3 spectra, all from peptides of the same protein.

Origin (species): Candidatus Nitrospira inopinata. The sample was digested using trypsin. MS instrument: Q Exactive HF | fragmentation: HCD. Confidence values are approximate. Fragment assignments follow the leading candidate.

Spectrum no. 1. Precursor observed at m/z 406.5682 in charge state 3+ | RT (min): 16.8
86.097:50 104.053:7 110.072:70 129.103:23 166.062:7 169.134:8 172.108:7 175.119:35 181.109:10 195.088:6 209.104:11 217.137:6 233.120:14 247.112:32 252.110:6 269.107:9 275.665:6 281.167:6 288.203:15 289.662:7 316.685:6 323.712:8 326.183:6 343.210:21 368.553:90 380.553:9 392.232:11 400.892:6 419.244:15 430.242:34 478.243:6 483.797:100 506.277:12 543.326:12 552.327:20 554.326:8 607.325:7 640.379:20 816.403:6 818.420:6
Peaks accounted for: 175.12 = y1 +R | 343.21 = y3 +PA | 172.11 = y3(2+) | 430.24 = y4 +S | 543.33 = y5 +L | 640.38 = y6 +P | 483.80 = y9(2+) +GRI | 552.33 = y10(2+) +H | 368.55 = y10(3+) | 252.11 = b2 +(+43.01)-AH | 233.12 = b4(2+) +GR | 289.66 = b5(2+) +I | 326.18 = y3-NH3 | 400.89 = precursor-NH3(3+) | 195.09 = int. HG | 86.10 = L/I immonium | 110.07 = H immonium
Top hit: (+43.01)-AHGRIPLSPAR [probable, 85%]

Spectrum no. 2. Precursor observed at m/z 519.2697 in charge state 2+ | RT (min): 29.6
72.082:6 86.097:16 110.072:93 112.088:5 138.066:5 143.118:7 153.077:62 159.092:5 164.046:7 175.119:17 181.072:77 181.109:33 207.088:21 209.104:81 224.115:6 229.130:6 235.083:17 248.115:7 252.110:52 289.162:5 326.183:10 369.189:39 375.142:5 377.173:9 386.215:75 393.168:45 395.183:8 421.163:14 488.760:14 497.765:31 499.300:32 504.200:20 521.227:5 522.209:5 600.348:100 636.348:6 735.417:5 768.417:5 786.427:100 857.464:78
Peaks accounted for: 175.12 = y1 +R | 289.16 = y3 +GG | 386.22 = y4 +P | 499.30 = y5 +L | 600.35 = y6 +T | 786.43 = y7 +W | 857.46 = y8 +A | 181.07 = b1 +(+43.01)-H | 252.11 = b2 +A | 369.19 = y4-NH3 | 768.42 = y7-H2O | 521.23 = b4-H2O | 153.08 = a1 | 224.12 = a2 | 86.10 = L/I immonium | 110.07 = H immonium | 112.09 = R-NH3 immonium | 159.09 = W immonium
Top hit: (+43.01)-HAWTLPGGR [probable, 90%]

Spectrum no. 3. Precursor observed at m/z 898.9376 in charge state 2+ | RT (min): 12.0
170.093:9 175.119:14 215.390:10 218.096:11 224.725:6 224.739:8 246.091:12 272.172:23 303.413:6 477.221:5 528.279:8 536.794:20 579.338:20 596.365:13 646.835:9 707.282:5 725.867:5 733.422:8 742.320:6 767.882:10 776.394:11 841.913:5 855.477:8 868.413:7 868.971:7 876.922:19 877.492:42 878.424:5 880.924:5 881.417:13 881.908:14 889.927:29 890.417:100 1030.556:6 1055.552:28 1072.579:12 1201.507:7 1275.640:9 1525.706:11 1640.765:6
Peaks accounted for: 175.12 = y1 +R | 272.17 = y2 +P | 596.37 = y5 +PAR | 733.42 = y6 +H | 1072.58 = y9 +PQN | 536.79 = y9(2+) | 646.84 = y11(2+) +GY | 725.87 = y13(2+) +GT | 776.39 = y14(2+) +T | 841.91 = y15(2+) +M | 246.09 = b2 +NM | 1201.51 = b11 | 1525.71 = b14 +PAR | 579.34 = y5-NH3 | 1055.55 = y9-NH3 | 528.28 = y9-NH3(2+) | 1275.64 = y11-NH3 | 767.88 = y14-NH3(2+) | 707.28 = b7-H2O | 218.10 = a2 | 889.93 = precursor-H2O(2+) | 890.42 = precursor-NH3(2+) | 477.22 = int. PQNH
Top hit: NMTGTGYPQNHPARPR [secure, 99%]

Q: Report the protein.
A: Serine protease (NITINOP_1488, A0A0S4KRT8).

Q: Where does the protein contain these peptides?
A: HAWTLPGGR (172-180), AHGRIPLSPAR (457-467), NMTGTGYPQNHPARPR (490-505).

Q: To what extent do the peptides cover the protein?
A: The sequence coverage is 36 of 611 residues, equal to 6%.